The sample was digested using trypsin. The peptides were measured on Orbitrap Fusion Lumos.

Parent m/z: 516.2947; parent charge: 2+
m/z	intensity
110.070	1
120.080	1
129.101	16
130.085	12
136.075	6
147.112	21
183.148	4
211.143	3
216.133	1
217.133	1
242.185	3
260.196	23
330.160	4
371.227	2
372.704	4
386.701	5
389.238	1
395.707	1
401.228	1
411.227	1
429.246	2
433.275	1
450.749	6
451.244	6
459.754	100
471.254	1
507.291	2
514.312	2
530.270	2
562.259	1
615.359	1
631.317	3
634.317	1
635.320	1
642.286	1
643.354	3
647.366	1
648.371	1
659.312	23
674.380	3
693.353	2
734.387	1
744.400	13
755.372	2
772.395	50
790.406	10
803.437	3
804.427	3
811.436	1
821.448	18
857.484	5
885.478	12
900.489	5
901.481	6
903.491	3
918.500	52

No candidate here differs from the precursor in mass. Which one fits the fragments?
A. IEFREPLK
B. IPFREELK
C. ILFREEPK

B, peptide IPFREELK. Matched ions (b and y): 7 for A, 14 for B and 4 for C.

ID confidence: almost certain, 99%
What each peak is:
ion	m/z
y_7^2	459.754
y_7	918.500
b_6	772.395
y_2	260.196
int PFREE	659.312
y_1	147.112
y_6	821.448
y_1-H2O	129.101
a_6	744.400
b_7	885.478
y_1-NH3	130.085
y_7-NH3^2	451.244
y_7-H2O^2	450.749
y_7-NH3	901.481
y_7-H2O	900.489
a_7	857.484
b_6^2	386.701
a_2	183.148
y_5	674.380
y_6-NH3	804.427
y_6-H2O	803.437
b_5	643.354
y_2-H2O	242.185
b_2	211.143
prec-H2O^2	507.291
int PFRE	530.270
b_6-NH3	755.372
y_3-H2O	371.227
b_4	514.312
a_5	615.359
int PFR	401.228
int FREE	562.259
y_6^2	411.227
y_3	389.238
immonium F	120.080